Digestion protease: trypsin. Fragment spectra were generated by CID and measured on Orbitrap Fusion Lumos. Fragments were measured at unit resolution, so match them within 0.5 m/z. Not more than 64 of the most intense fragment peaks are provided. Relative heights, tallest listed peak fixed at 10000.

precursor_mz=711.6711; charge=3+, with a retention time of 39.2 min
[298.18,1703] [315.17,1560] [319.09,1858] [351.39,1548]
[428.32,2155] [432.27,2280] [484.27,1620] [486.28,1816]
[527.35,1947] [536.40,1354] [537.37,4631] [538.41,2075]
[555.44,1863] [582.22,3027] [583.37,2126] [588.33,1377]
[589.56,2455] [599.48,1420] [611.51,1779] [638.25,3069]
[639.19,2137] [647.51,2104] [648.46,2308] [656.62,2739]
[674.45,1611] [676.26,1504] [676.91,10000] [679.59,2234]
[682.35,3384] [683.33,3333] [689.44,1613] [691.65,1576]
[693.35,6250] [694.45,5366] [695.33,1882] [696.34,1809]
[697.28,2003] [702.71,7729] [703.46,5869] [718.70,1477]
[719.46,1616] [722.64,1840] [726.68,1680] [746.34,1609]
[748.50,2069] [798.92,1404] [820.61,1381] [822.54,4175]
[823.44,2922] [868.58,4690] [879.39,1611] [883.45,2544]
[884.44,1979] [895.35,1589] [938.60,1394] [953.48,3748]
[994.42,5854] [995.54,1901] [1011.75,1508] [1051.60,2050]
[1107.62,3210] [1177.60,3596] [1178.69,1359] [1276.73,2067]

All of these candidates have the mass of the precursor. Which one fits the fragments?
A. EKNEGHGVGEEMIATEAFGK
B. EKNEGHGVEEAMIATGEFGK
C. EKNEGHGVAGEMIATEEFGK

Answer: B
Matched b and y ions: 8 for A, 14 for B and 7 for C.

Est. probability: 99%
Ion assignments:
y3 351.39
y5 537.37
y6 638.25
y8 822.54
y9 953.48
y13++ 691.65
y17+++ 588.33
y18++ 938.60
b10++ 555.44
b12++ 656.62
b14++ 748.50
b15++ 798.92
b19++ 994.42
b4-NH3 484.27
b12-H2O++ 647.51
y5 M+1 538.41